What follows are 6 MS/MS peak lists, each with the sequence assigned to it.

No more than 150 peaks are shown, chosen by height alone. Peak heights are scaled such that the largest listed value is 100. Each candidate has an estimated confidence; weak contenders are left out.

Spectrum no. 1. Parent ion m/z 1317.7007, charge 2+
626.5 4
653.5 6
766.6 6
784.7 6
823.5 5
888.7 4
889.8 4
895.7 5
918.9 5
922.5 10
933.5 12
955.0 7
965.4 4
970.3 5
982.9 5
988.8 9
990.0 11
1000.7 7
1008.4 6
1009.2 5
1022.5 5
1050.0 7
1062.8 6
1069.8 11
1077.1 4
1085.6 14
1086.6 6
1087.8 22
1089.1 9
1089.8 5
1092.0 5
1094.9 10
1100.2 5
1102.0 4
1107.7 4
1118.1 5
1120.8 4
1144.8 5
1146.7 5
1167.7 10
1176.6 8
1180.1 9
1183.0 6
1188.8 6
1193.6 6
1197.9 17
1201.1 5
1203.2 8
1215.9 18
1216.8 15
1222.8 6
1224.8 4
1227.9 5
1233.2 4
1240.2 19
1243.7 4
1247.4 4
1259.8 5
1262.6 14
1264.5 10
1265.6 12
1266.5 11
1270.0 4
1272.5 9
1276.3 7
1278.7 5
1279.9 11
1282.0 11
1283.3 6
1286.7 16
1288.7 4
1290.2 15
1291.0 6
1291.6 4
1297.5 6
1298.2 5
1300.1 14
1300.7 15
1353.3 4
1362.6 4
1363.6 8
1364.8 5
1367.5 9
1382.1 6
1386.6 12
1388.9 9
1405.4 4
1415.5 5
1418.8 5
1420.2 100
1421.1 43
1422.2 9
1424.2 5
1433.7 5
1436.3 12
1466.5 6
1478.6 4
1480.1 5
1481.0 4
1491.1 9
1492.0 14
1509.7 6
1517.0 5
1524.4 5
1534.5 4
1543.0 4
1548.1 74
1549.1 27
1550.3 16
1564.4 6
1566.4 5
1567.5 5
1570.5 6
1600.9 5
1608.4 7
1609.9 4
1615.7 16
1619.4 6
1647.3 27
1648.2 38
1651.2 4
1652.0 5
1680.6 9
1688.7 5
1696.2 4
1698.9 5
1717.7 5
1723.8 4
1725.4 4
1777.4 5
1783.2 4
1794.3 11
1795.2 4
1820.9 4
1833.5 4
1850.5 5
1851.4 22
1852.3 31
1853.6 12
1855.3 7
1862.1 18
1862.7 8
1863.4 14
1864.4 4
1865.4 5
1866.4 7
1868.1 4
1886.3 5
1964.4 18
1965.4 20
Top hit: EVGSGAAVLGFVGAPWTLATYLIEGR
Confidence: 0.90
Modified residues: none
Species: Selaginella moellendorffii
Identified fragments: b9 784.7; b11 988.8; b12-H2O 1069.8; b12 1087.8; b13 1144.8; b14-H2O 1197.9; b14 1215.9; b14 isotope 1216.8; y12 1420.2; y12 isotope 1421.1; y13 1491.1; y14 1548.1; y14 isotope 1549.1; y15 1647.3; y16 1794.3; y16 isotope 1795.2; y17 1851.4; y17 isotope 1852.3; y18 1964.4; y18 isotope 1965.4

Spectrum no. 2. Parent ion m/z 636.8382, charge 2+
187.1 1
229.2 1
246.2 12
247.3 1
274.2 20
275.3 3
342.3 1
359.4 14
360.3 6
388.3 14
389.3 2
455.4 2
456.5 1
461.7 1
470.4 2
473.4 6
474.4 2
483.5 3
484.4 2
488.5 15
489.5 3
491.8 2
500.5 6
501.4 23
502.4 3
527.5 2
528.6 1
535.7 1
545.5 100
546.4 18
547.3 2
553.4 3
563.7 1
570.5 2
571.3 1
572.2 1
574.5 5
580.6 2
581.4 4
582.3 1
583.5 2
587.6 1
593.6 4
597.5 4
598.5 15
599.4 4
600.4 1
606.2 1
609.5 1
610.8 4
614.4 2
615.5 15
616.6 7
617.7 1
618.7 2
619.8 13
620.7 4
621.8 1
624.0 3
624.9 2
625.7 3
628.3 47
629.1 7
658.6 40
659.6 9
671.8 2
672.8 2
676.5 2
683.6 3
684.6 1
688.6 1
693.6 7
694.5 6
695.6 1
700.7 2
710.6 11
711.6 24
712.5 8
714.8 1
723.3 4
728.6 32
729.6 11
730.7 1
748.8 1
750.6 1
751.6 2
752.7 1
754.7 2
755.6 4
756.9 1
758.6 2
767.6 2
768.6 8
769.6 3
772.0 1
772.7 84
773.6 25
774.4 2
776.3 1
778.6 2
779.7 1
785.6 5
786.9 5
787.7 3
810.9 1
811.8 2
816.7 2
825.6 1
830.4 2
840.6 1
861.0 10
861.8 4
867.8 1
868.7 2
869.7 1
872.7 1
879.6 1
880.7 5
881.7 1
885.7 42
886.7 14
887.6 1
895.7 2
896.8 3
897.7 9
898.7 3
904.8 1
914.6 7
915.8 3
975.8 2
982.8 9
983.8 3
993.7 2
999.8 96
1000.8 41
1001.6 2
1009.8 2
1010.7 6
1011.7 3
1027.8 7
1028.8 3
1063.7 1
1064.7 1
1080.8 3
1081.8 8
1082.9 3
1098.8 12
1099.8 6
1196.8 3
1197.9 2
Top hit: SWNLNLGELAR
Confidence: 0.99
Modified residues: none
Species: Selaginella moellendorffii
Identified fragments: y2 or a2 246.2; b2 274.2; y3 359.4; b3 388.3; b3 isotope 389.3; a4 473.4; b4-H2O 483.5; y4 488.5; y4 isotope 489.5; y9^2 500.5; b4 501.4; b4 isotope 502.4; y5-H2O 527.5; y5 545.5; y5 isotope 546.4; b5-H2O 597.5; b5-NH3 598.5; b5-NH3 isotope 599.4; b5 615.5; b5 isotope 616.6; prec-H2O^2 628.3; y6 658.6; y6 isotope 659.6; b6-H2O 710.6; b6-NH3 711.6; b6-NH3 isotope 712.5; b6 728.6; b6 isotope 729.6; y7-NH3 755.6; b7-H2O 767.6; b7-NH3 768.6; b7-NH3 isotope 769.6; y7 772.7; y7 isotope 773.6; b7 785.6; y8 885.7; y8 isotope 886.7; b8-NH3 897.7; b8-NH3 isotope 898.7; b8 914.6; b8 isotope 915.8; y9-NH3 982.8; y9-NH3 isotope 983.8; y9 999.8; y9 isotope 1000.8; b9-NH3 1010.7; b9-NH3 isotope 1011.7; b9 1027.8; b9 isotope 1028.8; b10-H2O 1080.8; b10 1098.8; b10 isotope 1099.8

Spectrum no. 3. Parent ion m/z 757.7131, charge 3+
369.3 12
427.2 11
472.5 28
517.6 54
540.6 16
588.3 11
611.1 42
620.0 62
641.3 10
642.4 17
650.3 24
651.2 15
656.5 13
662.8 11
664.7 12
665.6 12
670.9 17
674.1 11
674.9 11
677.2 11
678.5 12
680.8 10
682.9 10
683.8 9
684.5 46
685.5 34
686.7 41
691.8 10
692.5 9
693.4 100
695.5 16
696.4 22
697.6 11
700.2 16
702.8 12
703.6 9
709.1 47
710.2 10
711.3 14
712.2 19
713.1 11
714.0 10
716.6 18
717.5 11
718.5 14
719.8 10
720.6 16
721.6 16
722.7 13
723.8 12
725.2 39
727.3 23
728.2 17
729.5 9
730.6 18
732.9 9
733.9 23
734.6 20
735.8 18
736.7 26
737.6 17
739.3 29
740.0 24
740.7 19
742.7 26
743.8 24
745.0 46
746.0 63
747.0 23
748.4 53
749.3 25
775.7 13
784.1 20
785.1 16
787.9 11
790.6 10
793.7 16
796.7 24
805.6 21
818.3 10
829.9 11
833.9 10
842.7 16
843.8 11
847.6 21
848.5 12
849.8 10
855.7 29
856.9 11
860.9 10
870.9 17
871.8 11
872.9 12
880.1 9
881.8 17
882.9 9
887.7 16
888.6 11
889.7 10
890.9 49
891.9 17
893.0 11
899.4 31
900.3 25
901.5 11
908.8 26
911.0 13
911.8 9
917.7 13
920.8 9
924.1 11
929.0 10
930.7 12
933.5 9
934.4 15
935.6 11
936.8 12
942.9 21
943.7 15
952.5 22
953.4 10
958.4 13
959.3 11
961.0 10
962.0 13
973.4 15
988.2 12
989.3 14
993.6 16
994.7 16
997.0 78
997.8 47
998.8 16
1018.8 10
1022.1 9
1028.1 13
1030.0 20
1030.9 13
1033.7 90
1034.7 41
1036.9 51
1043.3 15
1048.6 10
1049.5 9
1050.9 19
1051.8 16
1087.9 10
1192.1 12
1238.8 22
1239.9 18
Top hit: KAPGQLM[Oxidation]LPQGTPMADYSPPR
Confidence: 0.98
Modified residues: oxidation on M7
Species: Selaginella moellendorffii
Identified fragments: y3 369.3; y9^2 517.6; b12-H2O^2 611.1; b12^2 620.0; y13^2 709.1; b14-H2O^2 725.2; y7 805.6; b8 855.7; b8 isotope 856.9; b17^2 908.8; y18^2 988.2; y9 1033.7; y9 isotope 1034.7; y19^2 1036.9; b12 1238.8; b12 isotope 1239.9

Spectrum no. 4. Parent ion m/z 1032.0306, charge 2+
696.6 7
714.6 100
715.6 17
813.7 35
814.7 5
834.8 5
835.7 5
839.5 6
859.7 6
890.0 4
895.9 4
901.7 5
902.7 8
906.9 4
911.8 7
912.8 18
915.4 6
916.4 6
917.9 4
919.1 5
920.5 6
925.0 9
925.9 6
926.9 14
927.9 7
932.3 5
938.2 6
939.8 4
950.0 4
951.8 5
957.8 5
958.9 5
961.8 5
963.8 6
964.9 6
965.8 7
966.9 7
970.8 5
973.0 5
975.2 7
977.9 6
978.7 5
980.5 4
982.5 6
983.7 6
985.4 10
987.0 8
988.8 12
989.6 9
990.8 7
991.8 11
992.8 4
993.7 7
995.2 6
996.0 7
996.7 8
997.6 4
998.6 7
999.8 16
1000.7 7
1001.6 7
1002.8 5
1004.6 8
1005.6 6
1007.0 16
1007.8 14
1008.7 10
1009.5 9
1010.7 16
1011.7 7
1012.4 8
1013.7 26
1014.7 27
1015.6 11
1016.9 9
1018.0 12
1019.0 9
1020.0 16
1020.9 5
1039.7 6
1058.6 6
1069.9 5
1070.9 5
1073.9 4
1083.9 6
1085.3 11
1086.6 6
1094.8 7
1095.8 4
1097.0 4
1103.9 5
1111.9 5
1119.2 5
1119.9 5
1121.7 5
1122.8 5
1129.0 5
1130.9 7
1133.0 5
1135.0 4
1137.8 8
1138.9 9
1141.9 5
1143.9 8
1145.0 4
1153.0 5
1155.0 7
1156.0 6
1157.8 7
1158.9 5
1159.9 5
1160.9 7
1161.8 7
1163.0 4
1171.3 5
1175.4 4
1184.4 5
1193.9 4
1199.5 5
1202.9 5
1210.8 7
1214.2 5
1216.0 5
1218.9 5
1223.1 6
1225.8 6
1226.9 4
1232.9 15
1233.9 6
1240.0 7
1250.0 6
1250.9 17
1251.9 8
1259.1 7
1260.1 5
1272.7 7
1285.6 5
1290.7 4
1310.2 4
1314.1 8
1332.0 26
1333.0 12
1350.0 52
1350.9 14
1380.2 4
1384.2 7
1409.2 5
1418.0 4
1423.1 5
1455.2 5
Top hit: FSMQDAGSSLLLVPGLEGNK
Confidence: 0.90
Modified residues: none
Species: Selaginella moellendorffii
Identified fragments: y7 714.6; y7 isotope 715.6; y8 813.7; y8 isotope 814.7; y9 926.9; y9 isotope 927.9; b11 1137.8; y11 1153.0; b12-H2O 1232.9; y12 1240.0; b12 1250.9; b12 isotope 1251.9; b13-H2O 1332.0; b13-H2O isotope 1333.0; b13 1350.0; b13 isotope 1350.9

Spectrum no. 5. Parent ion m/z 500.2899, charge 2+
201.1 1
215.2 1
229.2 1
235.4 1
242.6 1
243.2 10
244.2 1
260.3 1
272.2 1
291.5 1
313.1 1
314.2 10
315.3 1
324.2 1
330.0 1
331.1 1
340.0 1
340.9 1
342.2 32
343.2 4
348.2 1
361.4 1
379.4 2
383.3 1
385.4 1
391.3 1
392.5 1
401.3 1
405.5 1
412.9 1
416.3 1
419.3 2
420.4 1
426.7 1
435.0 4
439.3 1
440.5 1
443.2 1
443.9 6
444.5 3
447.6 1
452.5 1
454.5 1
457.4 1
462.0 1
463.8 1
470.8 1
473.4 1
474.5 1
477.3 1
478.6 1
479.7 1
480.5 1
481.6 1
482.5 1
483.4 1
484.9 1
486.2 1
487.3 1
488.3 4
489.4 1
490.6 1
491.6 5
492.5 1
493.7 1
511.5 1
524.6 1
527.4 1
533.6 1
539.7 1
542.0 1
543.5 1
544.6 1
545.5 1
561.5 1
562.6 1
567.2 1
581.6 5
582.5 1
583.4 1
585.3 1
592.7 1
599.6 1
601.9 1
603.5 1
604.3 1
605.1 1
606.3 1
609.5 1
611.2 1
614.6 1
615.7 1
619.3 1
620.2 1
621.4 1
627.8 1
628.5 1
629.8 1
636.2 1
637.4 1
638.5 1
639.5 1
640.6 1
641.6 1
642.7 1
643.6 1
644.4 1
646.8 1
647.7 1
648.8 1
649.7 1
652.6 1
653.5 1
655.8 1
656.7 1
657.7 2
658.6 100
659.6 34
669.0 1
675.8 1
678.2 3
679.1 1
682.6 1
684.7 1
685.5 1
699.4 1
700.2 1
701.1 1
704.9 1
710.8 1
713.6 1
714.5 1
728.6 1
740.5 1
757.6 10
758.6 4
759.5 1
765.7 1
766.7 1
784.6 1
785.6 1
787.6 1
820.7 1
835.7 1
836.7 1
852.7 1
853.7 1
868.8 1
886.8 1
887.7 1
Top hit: [Acetyl]-AEVPSLTLK
Confidence: 0.99
Modified residues: acetylation on the N-terminus
Species: Selaginella moellendorffii
Identified fragments: b2 243.2; a3 314.2; b3 342.2; y8-H2O^2 435.0; y8^2 443.9; prec-H2O^2 491.6; y6 658.6; y6 isotope 659.6; y7 757.6; y7 isotope 758.6

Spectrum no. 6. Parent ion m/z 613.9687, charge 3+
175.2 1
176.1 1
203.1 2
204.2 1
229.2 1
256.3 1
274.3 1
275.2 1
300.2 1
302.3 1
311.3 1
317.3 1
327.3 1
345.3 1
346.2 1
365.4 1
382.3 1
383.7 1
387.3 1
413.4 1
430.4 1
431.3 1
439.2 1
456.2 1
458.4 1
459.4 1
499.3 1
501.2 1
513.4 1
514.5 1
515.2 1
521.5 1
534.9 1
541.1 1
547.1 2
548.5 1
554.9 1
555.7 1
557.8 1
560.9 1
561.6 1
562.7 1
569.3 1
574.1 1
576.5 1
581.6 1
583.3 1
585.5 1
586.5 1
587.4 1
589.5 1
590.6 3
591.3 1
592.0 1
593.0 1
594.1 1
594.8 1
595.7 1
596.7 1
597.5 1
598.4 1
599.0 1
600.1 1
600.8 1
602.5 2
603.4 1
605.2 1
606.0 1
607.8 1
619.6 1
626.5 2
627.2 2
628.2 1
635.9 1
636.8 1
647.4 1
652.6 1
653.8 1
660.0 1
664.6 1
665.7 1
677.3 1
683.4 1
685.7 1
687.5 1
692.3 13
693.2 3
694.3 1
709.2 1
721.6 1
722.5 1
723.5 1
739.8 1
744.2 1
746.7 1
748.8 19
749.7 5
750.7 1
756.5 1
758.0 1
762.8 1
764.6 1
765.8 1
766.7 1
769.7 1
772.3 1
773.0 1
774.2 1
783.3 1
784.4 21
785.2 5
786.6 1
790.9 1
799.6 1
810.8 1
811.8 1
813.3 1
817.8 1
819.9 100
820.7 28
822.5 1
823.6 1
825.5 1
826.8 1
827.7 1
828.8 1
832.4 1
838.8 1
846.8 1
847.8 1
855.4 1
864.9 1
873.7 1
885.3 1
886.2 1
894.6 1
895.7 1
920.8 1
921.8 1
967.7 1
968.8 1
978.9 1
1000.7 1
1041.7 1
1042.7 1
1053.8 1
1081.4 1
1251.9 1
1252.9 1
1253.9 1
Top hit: AMAALMPIFQFYGHDK
Confidence: 0.90
Modified residues: none
Identified fragments: y15^3 590.6; y10^2 626.5; y11^2 692.3; y12^2 748.8; y13^2 784.4; y14^2 819.9

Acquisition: The material is from Selaginella moellendorffii. Native extract in Tris/NaCl/NP40 buffer; SEC or triple-column ion exchange (PolyWax, PolyWax, PolyCAT) HPLC fractionation; SP3 or ultrafiltration buffer exchange, reduction/alkylation, trypsin digest, C18 desalting; 75 min data-dependent LC-MS/MS on Orbitrap Fusion/Lumos. Protein digestion was performed with trypsin. The instrument in this experiment was Orbitrap Fusion Lumos. MS2 resolution: low (0.5 m/z tolerance).